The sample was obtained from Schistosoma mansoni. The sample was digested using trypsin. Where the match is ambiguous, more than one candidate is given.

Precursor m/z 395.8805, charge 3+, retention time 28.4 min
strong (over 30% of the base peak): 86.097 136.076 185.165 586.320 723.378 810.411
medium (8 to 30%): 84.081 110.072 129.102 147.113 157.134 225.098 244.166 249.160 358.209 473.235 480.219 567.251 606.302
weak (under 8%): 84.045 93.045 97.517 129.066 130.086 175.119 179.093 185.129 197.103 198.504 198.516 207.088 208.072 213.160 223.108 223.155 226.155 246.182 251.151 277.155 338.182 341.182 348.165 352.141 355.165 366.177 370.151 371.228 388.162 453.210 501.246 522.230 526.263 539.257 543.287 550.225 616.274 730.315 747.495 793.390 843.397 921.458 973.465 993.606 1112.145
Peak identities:
- y1, 147.113
- y2, 244.166
- y3, 358.209
- y4, 473.235
- y5, 586.320
- y6, 723.378
- y7, 810.411
- y8, 973.465
- b2, 213.160
- y1-H2O, 129.102
- y1-NH3, 130.086
- y2-H2O, 226.155
- y3-NH3, 341.182
- y7-NH3, 793.390
- a2, 185.165
- internal-SH-CO, 197.103
- internal-SH-H2O, 207.088
- internal-HL-CO, 223.155
- internal-SH, 225.098
- internal-LY-CO, 249.160
- internal-HL, 251.151
- internal-LY, 277.155
- internal-SHL, 338.182
- internal-HLD, 366.177
- internal-YSH-H2O, 370.151
- internal-YSH, 388.162
- internal-SHLD, 453.210
- internal-HLDN, 480.219
- internal-LYSH, 501.246
- immonium K-NH3, 84.081
- immonium L/I, 86.097
- immonium H, 110.072
- immonium Y, 136.076
Top hit: VLYSHLDNPK
Confidence: very high
Elemental formula: C54H84N14O16
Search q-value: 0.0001
Observed mass: 1184.620 Da
Order not shown by the fragments: V1-L2